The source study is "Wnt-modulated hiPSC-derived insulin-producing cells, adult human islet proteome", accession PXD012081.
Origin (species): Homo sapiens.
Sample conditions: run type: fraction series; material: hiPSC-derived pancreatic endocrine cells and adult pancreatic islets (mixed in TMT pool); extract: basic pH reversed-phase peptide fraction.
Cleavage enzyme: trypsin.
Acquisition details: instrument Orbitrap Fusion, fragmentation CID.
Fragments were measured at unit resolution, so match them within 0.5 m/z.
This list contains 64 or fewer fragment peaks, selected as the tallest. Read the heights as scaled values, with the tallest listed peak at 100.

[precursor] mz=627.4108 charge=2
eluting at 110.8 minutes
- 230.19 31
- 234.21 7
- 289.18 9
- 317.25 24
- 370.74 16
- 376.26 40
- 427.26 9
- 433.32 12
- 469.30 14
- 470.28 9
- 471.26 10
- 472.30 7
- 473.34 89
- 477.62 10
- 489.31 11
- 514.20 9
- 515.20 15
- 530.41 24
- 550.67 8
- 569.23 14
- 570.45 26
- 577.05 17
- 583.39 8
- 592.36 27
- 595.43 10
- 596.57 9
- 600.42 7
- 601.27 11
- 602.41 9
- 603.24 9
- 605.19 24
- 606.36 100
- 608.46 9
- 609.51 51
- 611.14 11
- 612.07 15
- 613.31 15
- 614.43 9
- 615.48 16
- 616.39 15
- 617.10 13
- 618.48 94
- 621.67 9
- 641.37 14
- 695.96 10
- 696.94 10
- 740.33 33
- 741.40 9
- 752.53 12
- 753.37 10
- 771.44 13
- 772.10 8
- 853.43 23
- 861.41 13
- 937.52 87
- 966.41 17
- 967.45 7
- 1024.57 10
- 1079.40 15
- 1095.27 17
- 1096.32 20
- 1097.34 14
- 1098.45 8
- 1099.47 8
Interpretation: [TMT6plex]-SPVQVILLR (prob. 0.99)
Molecular formula: C55[13C]4H105N14[15N]O14; Calculated monoisotopic mass: 1252.8070 Da; Precursor error: +0.0 ppm; Bond coverage: 6 of 8; Protein match: Transmembrane protein 201 (TMEM201, Q5SNT2); Position in protein: 210-218; Species: Homo sapiens; Order taken from the database: P2-V3, L8-R9
Matched peaks:
* 514.20 = y4
* 741.40 = y6
* 937.52 = y8
* 469.30 = y8++
* 641.37 = b4
* 740.33 = b5
* 853.43 = b6
* 966.41 = b7
* 289.18 = a1
* 618.48 = prec-H2O++
* 967.45 = b7 isotope